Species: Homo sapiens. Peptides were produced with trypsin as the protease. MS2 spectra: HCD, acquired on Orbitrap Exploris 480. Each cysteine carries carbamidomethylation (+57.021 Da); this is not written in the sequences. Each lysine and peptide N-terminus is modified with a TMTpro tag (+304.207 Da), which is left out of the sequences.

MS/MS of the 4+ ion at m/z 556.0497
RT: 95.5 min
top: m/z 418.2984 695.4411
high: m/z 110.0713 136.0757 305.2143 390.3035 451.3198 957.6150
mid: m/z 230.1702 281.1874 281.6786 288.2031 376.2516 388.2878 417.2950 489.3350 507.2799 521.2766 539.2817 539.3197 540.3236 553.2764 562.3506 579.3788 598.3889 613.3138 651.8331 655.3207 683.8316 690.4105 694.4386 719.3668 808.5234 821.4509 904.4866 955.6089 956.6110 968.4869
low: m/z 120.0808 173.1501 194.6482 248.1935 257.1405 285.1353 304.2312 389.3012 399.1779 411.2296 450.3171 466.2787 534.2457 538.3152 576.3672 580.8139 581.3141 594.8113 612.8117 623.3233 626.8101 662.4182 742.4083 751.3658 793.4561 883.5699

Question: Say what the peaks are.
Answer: 451.3198 is y1 +K, 579.3788 is y2 +Q, 376.2516 is b1 +A, 489.3350 is b2 +L, 576.3672 is b3 +S, 690.4105 is b4 +N, 821.4509 is b5 +M, 968.4869 is b6 +M(+15.99), 553.2764 is b7++ +H, 626.8101 is b8++ +F, 655.3207 is b9++ +G, 683.8316 is b10++ +G, 562.3506 is y2-NH3, 281.6786 is y2-NH3++, 904.4866 is b6-CH4SO, 662.4182 is a4, 793.4561 is a5, 399.1779 is int(HFGG), 110.0713 is imm. H, 120.0808 is imm. F, 136.0757 is imm. Y, 305.2143 is cleaved tag

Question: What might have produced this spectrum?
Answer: ALSNMM(+15.99)HFGGYIQK
Reliability: 0.98